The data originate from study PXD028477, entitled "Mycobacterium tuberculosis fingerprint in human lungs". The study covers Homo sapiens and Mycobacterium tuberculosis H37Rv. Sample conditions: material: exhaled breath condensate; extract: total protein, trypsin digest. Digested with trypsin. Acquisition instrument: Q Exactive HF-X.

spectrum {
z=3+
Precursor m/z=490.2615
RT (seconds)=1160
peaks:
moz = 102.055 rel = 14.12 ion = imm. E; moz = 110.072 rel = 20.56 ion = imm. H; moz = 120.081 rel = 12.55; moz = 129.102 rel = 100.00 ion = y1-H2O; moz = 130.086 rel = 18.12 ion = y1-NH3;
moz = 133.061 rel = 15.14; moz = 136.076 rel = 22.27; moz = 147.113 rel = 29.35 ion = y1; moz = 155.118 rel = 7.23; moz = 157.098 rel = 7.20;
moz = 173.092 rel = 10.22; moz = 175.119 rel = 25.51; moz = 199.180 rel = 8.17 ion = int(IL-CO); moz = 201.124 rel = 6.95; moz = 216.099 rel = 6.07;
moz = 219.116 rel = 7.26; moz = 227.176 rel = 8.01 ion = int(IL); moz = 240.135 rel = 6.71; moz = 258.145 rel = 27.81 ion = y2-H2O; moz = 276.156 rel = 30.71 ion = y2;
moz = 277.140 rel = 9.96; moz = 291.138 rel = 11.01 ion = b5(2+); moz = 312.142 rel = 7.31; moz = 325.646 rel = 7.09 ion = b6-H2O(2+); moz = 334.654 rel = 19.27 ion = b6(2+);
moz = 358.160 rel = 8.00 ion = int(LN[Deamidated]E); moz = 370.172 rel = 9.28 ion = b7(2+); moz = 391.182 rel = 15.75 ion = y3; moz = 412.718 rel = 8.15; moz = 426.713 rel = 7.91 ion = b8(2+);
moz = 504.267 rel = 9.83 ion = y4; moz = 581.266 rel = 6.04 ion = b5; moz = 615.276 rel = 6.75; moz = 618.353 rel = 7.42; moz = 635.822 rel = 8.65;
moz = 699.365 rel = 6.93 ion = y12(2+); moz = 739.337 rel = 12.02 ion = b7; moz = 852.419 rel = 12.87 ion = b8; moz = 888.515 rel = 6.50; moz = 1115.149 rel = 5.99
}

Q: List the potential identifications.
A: AKEDHSAILLN[Deamidated]EK
Assignment confidence: 0.99
Competing matches: -

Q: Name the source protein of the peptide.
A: Superoxide dismutase [Fe] (sodB, P9WGE7, Mycobacterium tuberculosis), residues 52 to 64.

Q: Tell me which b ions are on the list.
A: b5, b6, b7 and b8.

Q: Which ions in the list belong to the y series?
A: y1, y2, y3, y4 and y12.

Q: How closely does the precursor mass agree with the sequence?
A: The calculated m/z comes out at 490.2596, for an error of +3.9 ppm.